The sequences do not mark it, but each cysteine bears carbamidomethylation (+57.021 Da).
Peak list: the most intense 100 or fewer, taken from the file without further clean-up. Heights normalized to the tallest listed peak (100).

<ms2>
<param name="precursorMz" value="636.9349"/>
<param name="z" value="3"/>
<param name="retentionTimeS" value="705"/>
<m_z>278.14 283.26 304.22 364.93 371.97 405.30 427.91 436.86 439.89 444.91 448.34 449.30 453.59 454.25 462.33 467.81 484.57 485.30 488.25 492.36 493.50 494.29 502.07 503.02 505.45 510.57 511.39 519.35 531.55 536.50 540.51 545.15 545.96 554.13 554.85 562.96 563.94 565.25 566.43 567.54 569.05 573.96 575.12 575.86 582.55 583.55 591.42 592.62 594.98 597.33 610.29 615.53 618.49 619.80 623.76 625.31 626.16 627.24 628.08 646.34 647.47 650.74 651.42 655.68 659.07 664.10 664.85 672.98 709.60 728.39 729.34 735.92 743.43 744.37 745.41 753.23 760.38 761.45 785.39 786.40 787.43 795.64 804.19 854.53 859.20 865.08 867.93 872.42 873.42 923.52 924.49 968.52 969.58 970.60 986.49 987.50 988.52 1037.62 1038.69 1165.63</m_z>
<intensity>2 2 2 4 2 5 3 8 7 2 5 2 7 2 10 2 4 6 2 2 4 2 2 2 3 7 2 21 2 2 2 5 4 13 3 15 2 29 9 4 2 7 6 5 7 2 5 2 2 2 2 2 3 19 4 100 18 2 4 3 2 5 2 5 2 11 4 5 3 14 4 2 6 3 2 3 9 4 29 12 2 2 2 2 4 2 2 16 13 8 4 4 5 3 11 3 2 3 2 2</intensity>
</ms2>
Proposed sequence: YRDGPGNYNSGYCTER, 99%
Formula: C79H113N25O29S; Theoretical neutral mass: 1907.7857 Da; Intensity explained: 38%; Bond coverage: 10 of 15; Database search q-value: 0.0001; From protein: Uncharacterized protein (Tb09.160.4750, Q38ET1); Observed mass: 1907.783 Da; Order taken from the database: Y1-G4, P5-G6, T14-E15
Fragment assignments:
405.30,y_3
462.33,b_8 2+
492.36,b_4
519.35,b_9 2+
554.13,b_10-H2O 2+ or b_10-NH3 2+
562.96,b_10 2+
565.25,y_4
566.43,y_4 13C
646.34,b_6
664.10,b_12-H2O 2+
728.39,y_5
729.34,y_5 13C
760.38,b_7
761.45,b_7 13C
785.39,y_6
786.40,y_6 13C
867.93,b_15 2+
872.42,y_7
923.52,b_8
924.49,b_8 13C
986.49,y_8
987.50,y_8 13C
1037.62,b_9

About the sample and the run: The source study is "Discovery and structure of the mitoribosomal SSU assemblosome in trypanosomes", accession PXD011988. The origin of the sample is Trypanosoma brucei brucei TREU927. Sample details: strain: TREU927; material: affinity-purified mitoribosomal small subunit assembly intermediate. Cleavage enzyme: trypsin. Run on LTQ Orbitrap Elite. Low-resolution MS/MS; allow 0.5 m/z on fragment masses.